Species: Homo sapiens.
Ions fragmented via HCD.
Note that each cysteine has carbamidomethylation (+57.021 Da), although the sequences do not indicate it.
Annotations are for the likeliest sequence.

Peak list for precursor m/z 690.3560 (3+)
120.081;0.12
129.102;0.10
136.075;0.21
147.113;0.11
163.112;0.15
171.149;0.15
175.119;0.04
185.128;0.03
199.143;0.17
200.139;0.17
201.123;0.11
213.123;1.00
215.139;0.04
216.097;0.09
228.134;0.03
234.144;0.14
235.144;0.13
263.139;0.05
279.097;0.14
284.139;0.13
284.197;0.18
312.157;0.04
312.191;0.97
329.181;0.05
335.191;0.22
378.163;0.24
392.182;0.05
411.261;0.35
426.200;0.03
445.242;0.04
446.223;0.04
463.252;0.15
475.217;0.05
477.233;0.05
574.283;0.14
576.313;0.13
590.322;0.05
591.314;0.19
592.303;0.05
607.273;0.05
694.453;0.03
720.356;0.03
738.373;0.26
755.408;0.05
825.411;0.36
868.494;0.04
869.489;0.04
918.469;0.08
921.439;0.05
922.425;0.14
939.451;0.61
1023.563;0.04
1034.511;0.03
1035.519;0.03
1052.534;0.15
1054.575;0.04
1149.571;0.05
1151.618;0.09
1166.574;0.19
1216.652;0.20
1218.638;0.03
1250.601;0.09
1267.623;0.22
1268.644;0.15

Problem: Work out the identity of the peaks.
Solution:
b2 213.123
b3 312.191
y8 939.451
y7 825.411
b4 411.261
y6 738.373
int VYD 378.163
y11 1267.623
y3 335.191
imm(Y) 136.075
y10 1166.574
y5 591.314
a3 284.197
int VV 199.143
int NL-CO 200.139
y9 1052.534
y4 463.252
int VV-CO 171.149
int YD 279.097
y2 234.144
y5-NH3 574.283
y8-NH3 922.425
int VY-CO 235.144
imm(F) 120.081
y1 147.113
y1-H2O 129.102
y11-NH3 1250.601
int TN 216.097
int VY 263.139
y8-H2O 921.439
int ITN 329.181
int YDI 392.182
int VVYD 477.233
y4-NH3 446.223
y4-H2O 445.242
int IT 215.139
y9-NH3 1035.519
a2 185.128
int NL 228.134

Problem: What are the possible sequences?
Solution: (+42.01)-AVVVYDITNLNSFQQTSK
P(correct): 0.99
Alternatives: none found

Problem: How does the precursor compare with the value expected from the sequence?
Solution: m/z (calc) = 690.3565; error = -0.7 ppm.

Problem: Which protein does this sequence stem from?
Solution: Ras-related protein Rab-6B (RAB6B, Q9NRW1), residues 89 to 106.